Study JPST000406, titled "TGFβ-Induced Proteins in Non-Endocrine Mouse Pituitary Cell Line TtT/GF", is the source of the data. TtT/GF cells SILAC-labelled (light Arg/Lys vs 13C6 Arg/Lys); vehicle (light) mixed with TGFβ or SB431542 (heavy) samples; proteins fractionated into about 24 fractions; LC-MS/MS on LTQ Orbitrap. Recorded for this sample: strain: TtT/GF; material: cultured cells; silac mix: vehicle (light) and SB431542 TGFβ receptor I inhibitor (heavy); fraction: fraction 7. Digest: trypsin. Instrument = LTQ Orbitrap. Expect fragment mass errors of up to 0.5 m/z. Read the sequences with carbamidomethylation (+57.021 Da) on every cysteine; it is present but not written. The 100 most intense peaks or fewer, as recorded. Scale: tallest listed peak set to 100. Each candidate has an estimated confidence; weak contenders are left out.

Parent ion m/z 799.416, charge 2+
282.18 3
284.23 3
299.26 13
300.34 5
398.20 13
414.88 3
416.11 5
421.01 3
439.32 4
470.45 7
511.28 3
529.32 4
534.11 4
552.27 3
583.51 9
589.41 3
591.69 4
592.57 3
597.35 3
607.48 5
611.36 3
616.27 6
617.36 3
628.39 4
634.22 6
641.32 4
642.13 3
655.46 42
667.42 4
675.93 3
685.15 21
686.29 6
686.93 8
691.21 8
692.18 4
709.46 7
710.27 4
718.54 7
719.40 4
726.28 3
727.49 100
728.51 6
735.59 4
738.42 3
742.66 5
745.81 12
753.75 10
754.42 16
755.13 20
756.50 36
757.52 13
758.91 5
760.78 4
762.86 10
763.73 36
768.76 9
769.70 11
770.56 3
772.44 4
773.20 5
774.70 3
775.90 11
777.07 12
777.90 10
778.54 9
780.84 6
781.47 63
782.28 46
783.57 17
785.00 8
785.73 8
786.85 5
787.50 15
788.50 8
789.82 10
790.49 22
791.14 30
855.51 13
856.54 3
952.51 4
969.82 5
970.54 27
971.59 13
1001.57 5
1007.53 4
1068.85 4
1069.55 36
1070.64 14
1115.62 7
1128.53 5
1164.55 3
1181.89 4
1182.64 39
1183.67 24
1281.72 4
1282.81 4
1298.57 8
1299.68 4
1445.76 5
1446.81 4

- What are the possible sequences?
    NDSVIVDTFHGLFK[+6.0201]: 99%

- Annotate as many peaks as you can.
  607.48 → y5
754.42 → y6
855.51 → y7
970.54 → y8
1069.55 → y9
1182.64 → y10
1281.72 → y11
685.15 → y12(2+)
416.11 → b4
529.32 → b5
628.39 → b6
1128.53 → b10
1298.57 → b12
1445.76 → b13
282.18 → y2-H2O
589.41 → y5-H2O
952.51 → y8-H2O
1164.55 → y10-H2O
398.20 → b4-H2O
511.28 → b5-H2O
611.36 → b6-NH3
726.28 → b7-NH3
790.49 → parent-H2O(2+)
856.54 → y7 13C
971.59 → y8 13C
1070.64 → y9 13C
1183.67 → y10 13C
1282.81 → y11 13C
1299.68 → b12 13C
1446.81 → b13 13C

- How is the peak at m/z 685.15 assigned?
  At m/z 685.15: y12(2+), corresponding to the last 12 residues (SVIVDTFHGLFK), charge 2+.